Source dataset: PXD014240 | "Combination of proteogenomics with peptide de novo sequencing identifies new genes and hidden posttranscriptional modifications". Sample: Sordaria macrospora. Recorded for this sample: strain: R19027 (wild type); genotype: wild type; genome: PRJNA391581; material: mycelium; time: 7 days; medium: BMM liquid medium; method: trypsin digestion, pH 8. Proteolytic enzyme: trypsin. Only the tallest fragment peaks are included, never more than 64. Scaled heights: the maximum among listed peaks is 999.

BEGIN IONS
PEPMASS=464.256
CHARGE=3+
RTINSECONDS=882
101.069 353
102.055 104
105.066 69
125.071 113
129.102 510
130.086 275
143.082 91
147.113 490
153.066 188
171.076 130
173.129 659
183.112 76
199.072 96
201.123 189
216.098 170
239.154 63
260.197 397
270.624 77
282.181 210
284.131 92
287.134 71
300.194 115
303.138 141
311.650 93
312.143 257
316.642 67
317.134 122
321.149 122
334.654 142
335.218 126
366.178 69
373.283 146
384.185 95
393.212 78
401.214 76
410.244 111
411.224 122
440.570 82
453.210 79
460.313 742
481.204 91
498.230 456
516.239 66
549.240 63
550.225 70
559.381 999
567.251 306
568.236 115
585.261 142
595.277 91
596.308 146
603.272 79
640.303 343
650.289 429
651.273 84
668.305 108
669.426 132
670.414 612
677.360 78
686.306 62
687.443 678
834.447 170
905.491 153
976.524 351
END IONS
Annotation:
- 102.055: a1
- 129.102: y1-H2O
- 130.086: y1-NH3
- 147.113: y1
- 173.129: int(SL-CO)
- 183.112: int(SL-H2O)
- 199.072: b2-H2O
- 201.123: int(SL)
- 260.197: y2
- 282.181: int(VSL-H2O)
- 300.194: int(VSL)
- 335.218: y6-H2O(2+)
- 373.283: y3
- 384.185: b4-H2O
- 460.313: y4
- 498.230: b5-H2O
- 516.239: b5
- 559.381: y5
- 585.261: b6-H2O
- 603.272: b6
- 669.426: y6-H2O
- 670.414: y6-NH3
- 686.306: b7-H2O
- 687.443: y6
Peptide: ESKGNSTQVSLIK (firm, 99%)
PTMs: none | Theoretical neutral mass: 1389.7464 Da | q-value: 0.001 | From protein: 14-3-3 domain-containing protein (SMACR_00625, A0A8S8ZRF9) | Location: 70-82 | Protein's organism: Sordaria macrospora | Stretches of unproven order: E1-N5